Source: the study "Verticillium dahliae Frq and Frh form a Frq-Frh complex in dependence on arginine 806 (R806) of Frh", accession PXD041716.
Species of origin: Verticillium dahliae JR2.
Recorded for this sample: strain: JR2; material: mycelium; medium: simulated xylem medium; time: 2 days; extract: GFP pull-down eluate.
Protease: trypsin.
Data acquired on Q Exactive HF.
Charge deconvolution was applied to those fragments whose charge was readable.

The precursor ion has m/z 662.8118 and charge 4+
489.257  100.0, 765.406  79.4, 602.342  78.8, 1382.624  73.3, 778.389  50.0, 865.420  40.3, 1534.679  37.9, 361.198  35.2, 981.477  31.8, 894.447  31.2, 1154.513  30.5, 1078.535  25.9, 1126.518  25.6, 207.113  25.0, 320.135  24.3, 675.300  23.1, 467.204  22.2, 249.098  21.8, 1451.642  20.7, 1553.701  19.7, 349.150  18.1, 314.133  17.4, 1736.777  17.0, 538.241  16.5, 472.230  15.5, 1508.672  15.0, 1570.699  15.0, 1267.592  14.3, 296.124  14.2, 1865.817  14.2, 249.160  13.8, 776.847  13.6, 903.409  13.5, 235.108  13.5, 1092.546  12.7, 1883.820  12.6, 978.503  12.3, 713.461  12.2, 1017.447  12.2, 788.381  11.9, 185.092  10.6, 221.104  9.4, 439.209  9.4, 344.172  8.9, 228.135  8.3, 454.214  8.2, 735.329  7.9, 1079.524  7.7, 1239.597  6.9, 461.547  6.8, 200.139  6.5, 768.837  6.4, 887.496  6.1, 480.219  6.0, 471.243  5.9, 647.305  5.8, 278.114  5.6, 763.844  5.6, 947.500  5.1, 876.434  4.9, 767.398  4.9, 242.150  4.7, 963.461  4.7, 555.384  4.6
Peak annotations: y2 = 361.198; y3 = 489.257; y4 = 602.342; y5 = 765.406; y6 = 894.447; y7 = 981.477; y8 = 1078.535; b2 = 249.098; b3 = 320.135; b4 = 467.204; b5 = 538.241; b6 = 675.300; b7 = 788.381; b8 = 903.409; b9 = 1017.447; b10 = 1154.513; b11 = 1267.592; b12 = 1382.624; b12+++ = 461.547; b13++ = 735.329; b14 = 1570.699; b17 = 1883.820; y2-NH3 = 344.172; y3-H2O = 471.243; y3-NH3 = 472.230; y6-H2O = 876.434; y6-NH3++ = 439.209; y7-H2O = 963.461; b13-H2O = 1451.642; b14-H2O++ = 776.847; b16-H2O = 1736.777; b17-H2O = 1865.817; a2 = 221.104; a6 = 647.305; a10 = 1126.518; a11 = 1239.597; int(PS) = 185.092; int(IQ) = 242.150; int(PSE-H2O) = 296.124; int(PSE) = 314.133; int(HIDN) = 480.219
Leading candidate: [Gln->pyro-Glu]-QHAFAHIDNHLDSTPSEYIQWR
Probability correct: 99%
Mods: cyclisation to pyroglutamate on the N-terminus | Chemical formula: C119H166N34O36 | Monoisotopic mass: 2647.2204 Da | Cleavages seen: 19 of 21 | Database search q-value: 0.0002 | Precursor neutral mass: 2647.218 Da